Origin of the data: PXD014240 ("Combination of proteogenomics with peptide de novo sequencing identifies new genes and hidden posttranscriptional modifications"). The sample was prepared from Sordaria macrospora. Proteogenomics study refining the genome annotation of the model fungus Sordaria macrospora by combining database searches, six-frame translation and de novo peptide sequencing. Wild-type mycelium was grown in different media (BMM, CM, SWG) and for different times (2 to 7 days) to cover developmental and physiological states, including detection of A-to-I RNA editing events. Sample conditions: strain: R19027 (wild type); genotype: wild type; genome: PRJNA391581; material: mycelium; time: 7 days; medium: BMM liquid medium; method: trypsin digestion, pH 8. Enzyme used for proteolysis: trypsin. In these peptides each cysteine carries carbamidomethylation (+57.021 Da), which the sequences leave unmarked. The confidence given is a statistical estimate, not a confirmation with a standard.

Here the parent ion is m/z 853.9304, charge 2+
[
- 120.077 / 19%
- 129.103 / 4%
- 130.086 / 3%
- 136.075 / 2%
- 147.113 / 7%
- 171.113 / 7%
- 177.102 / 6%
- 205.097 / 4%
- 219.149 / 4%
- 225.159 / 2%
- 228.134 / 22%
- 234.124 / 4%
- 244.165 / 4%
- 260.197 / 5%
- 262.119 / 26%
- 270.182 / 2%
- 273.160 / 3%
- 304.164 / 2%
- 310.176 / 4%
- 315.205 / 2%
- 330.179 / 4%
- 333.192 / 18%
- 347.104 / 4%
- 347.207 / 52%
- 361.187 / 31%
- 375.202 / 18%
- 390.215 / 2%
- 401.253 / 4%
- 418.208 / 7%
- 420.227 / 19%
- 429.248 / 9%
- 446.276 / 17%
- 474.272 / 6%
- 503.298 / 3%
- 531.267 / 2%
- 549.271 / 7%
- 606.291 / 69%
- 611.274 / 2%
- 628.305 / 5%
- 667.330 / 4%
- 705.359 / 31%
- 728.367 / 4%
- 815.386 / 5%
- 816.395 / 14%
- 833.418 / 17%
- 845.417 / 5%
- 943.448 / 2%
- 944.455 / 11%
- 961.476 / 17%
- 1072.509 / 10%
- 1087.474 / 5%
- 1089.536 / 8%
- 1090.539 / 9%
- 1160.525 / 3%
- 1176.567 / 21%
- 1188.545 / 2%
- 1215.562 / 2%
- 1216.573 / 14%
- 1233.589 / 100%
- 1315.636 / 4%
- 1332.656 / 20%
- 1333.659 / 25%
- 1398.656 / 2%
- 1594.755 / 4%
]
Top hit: IGGFVGSQQQVGECLK
ID confidence: near certain
Modifications: only the fixed ones
Chemical formula: C73H119N21O24S
Theoretical neutral mass: 1705.8458 Da
Share of listed intensity explained: 83%
Bond coverage: 14 of 15
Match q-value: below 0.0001
Measured neutral mass: 1705.846 Da
Order taken from the database: I1-G2
Peak labels:
[
- 120.077 / 19% = ?
- 129.103 / 4% = y1-H2O
- 130.086 / 3% = y1-NH3
- 136.075 / 2% = ?
- 147.113 / 7% = y1
- 171.113 / 7% = b2
- 177.102 / 6% = internal GF-CO
- 205.097 / 4% = internal GF
- 219.149 / 4% = ?
- 225.159 / 2% = ?
- 228.134 / 22% = b3
- 234.124 / 4% = ?
- 244.165 / 4% = ?
- 260.197 / 5% = y2
- 262.119 / 26% = internal GGF
- 270.182 / 2% = ?
- 273.160 / 3% = ?
- 304.164 / 2% = internal GFV
- 310.176 / 4% = ?
- 315.205 / 2% = ?
- 330.179 / 4% = ?
- 333.192 / 18% = ?
- 347.104 / 4% = internal GEC
- 347.207 / 52% = a4
- 361.187 / 31% = internal GGFV
- 375.202 / 18% = b4
- 390.215 / 2% = ?
- 401.253 / 4% = ?
- 418.208 / 7% = ?
- 420.227 / 19% = y3
- 429.248 / 9% = ?
- 446.276 / 17% = a5
- 474.272 / 6% = b5
- 503.298 / 3% = ?
- 531.267 / 2% = ?
- 549.271 / 7% = y4
- 606.291 / 69% = y5
- 611.274 / 2% = ?
- 628.305 / 5% = ?
- 667.330 / 4% = ?
- 705.359 / 31% = y6
- 728.367 / 4% = b8-H2O
- 815.386 / 5% = ?
- 816.395 / 14% = y7-NH3
- 833.418 / 17% = y7
- 845.417 / 5% = precursor-NH3++
- 943.448 / 2% = ?
- 944.455 / 11% = y8-NH3
- 961.476 / 17% = y8
- 1072.509 / 10% = y9-NH3
- 1087.474 / 5% = ?
- 1089.536 / 8% = y9
- 1090.539 / 9% = y9 M+1
- 1160.525 / 3% = ?
- 1176.567 / 21% = y10
- 1188.545 / 2% = ?
- 1215.562 / 2% = ?
- 1216.573 / 14% = y11-NH3
- 1233.589 / 100% = y11
- 1315.636 / 4% = y12-NH3
- 1332.656 / 20% = y12
- 1333.659 / 25% = y12 M+1
- 1398.656 / 2% = ?
- 1594.755 / 4% = ?
]